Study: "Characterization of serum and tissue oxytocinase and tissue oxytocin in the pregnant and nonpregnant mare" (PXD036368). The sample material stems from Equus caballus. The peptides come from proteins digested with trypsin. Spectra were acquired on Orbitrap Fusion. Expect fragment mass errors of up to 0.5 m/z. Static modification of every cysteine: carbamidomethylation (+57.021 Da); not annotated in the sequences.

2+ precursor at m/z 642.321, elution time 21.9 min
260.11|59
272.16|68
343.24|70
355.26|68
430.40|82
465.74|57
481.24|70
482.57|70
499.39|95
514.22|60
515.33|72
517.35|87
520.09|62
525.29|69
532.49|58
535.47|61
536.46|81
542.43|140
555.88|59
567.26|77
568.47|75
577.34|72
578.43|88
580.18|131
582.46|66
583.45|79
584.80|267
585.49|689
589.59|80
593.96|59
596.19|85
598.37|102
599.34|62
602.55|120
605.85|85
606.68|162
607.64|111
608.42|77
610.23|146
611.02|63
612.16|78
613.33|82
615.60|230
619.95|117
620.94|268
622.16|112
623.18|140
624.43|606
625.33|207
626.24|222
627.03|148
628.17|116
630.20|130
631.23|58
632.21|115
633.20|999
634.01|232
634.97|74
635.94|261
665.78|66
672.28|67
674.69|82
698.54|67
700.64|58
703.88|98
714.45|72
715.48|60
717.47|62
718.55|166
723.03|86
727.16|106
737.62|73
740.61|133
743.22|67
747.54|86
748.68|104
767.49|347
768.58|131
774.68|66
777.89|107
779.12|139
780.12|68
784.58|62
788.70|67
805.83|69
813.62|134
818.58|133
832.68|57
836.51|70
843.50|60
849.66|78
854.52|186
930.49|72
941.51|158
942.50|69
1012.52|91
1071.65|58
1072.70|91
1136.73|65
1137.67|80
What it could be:
* SLAASSPFYGQR - 99%
Elemental formula: C57H86N16O18
Calculated mass: 1282.6306 Da
Bonds covered: 5 of 11
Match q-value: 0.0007
Taxon: Equus caballus
Peak identities: b3+ (272.16); b5+ (430.40); b6-H2O+ (499.39); b6+ (517.35); y10++ (542.43); precursor-H2O++ (633.20); y6+ (767.49); y6+ isotope (768.58); y7-H2O+ (836.51); y7+ (854.52); y8+ (941.51); y8+ isotope (942.50); y9+ (1012.52)